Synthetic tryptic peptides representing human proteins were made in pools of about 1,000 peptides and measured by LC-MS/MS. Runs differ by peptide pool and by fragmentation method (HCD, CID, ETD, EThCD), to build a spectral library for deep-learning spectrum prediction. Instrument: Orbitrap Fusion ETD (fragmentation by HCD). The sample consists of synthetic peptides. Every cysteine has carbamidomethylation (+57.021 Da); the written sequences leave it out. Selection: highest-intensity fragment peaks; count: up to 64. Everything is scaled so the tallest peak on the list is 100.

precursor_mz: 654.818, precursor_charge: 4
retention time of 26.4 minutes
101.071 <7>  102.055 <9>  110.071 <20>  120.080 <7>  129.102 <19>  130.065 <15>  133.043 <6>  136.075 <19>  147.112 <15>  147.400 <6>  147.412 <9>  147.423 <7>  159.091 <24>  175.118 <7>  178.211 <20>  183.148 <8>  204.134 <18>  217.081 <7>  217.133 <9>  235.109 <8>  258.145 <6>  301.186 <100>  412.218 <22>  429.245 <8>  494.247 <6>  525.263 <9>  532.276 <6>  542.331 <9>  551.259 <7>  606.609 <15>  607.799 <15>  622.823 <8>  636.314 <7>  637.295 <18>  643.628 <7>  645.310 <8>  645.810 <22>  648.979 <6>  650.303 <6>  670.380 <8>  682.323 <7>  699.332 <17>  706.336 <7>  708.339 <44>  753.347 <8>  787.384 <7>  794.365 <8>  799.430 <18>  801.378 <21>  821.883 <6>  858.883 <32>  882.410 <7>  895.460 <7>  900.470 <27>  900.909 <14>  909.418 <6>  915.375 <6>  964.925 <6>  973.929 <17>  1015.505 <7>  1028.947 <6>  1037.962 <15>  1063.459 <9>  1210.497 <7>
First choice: LEHQSSAPHNISNWDTEQIQPGK, probability 99%
PTMs: none
Formula: C112H170N34O39
Monoisotopic mass: 2615.2364 Da
Intensity explained: 67%
Cleavages seen: 15 of 22
Observed mass: 2615.243 Da
Specificity: one end was not made by the enzyme
Residues the ladder does not order: L1-S6, P8-H9, S12-N13
Labelled peaks: 147.112 y1; 204.134 y2; 301.186 y3; 429.245 y4; 542.331 y5; 670.380 y6; 799.430 y7; 900.470 y8; 1015.505 y9; 682.323 b6; 753.347 b7; 494.247 b9++; 551.259 b10++; 607.799 b11++; 708.339 b13++; 801.378 b14++; 858.883 b15++; 909.418 b16++; 606.609 b16+++; 973.929 b17++; 1037.962 b18++; 129.102 y1-H2O; 412.218 y4-NH3; 699.332 b13-H2O++; 900.909 b16-NH3++; 964.925 b17-H2O++; 1028.947 b18-H2O++; 650.303 prec-H2O++++; 217.081 DT internal; 101.071 Q immonium; 102.055 E immonium; 110.071 H immonium; 159.091 W immonium